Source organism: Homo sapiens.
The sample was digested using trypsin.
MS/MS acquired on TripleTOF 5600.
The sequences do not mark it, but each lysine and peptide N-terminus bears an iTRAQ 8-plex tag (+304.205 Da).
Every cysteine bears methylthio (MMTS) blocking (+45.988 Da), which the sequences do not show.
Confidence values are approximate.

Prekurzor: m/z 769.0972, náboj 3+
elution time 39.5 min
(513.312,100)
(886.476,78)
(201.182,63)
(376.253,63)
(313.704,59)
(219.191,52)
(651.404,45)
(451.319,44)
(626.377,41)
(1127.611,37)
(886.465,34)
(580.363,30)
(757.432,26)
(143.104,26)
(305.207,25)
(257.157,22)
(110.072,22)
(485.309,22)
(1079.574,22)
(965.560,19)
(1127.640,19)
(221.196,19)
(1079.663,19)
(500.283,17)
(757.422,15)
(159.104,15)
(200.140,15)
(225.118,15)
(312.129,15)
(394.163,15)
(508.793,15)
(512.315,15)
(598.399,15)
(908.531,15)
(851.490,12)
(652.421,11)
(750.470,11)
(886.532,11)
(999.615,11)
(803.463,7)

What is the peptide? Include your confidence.
- AHLMEIQVNGGTVAEK [99%]

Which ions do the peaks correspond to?
110.072 -> imm H | 257.157 -> b(2) 2+ | 313.704 -> b(3) 2+ | 376.253 -> b(1) | 451.319 -> y(1) | 485.309 -> a(2) | 500.283 -> b(6) 2+ | 513.312 -> b(2) | 580.363 -> y(2) | 598.399 -> a(3) | 651.404 -> y(3) | 750.470 -> y(4) | 757.432 -> b(4) | 886.476 -> b(5) | 908.531 -> y(6) | 965.560 -> y(7) | 1127.611 -> b(7)

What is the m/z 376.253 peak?
For m/z 376.253, the assignment is b(1): the first residue (A), charge 1+.

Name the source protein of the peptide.
Large ribosomal subunit protein uL3 (RPL3, P39023), residues 178 to 193.